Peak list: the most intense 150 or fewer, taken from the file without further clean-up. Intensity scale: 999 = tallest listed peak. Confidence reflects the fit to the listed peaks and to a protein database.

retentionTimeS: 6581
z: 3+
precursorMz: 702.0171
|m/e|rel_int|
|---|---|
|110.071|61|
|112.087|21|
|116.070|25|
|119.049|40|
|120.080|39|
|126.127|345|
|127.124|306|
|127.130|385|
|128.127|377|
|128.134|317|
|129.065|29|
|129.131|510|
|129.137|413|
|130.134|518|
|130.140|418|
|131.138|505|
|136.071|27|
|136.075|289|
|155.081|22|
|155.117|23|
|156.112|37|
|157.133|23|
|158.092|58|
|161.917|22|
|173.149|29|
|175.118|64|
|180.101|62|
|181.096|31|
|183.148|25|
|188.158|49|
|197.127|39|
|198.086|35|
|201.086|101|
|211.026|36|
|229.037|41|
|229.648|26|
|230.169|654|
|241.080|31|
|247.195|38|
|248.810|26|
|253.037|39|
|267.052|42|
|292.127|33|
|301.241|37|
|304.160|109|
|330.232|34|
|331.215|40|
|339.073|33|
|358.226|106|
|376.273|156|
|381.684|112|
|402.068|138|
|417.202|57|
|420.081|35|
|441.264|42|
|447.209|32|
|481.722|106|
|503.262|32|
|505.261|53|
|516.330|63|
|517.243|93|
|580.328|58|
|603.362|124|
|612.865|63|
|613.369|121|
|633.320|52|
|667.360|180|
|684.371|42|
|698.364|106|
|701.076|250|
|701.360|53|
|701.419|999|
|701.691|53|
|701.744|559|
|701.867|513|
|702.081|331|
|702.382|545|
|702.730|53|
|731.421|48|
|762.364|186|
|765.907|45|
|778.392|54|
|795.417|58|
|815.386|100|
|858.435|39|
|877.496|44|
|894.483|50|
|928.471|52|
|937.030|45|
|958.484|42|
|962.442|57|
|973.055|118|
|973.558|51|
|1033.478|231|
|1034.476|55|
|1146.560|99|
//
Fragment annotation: reporter at 126.13 | reporter at 127.12 | reporter at 127.13 | reporter at 128.13 | reporter at 128.13 | reporter at 129.13 | reporter at 129.14 | reporter at 130.13 | reporter at 130.14 | reporter at 131.14 | imm(Y) at 136.08 | tag ion at 230.17 | a_1 at 330.23 | b_1 at 358.23 | y_1 at 376.27 | b_2-CH4SO at 441.26 | b_2 at 505.26 | y_3-CH4SO at 516.33 | y_3 at 580.33 | y_4-CH4SO at 603.36 | b_3 at 633.32 | y_4 at 667.36 | b_4-CH4SO at 698.36 | y_5-CH4SO at 731.42 | b_4 at 762.36 | y_5-NH3 at 778.39 | y_5 at 795.42 | b_5-H2O at 815.39 | y_6-CH4SO at 894.48 | y_6 at 958.48 | b_6 at 962.44 | b_7 at 1033.48 | b_7 iso1 at 1034.48 | b_8 at 1146.56
Call: (tmt)-QM(ox)QEAEAIYQSGM(ox)K(tmt)
Probability correct: 0.99
Next best: none
Chemical formula: C83[13C]8H148N20[15N]2O30S2
Precursor error: -4.2 ppm
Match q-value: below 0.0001
Neutral mass: 2103.029 Da
Order not fixed by the main ion series: A5-E6, G12-M13

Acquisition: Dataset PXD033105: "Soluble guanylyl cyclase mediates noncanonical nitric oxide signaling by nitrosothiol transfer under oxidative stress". Species listed for the study: Mus musculus and Rattus norvegicus. Proteins were cut into peptides with trypsin. Mass spectrometer: Q Exactive HF.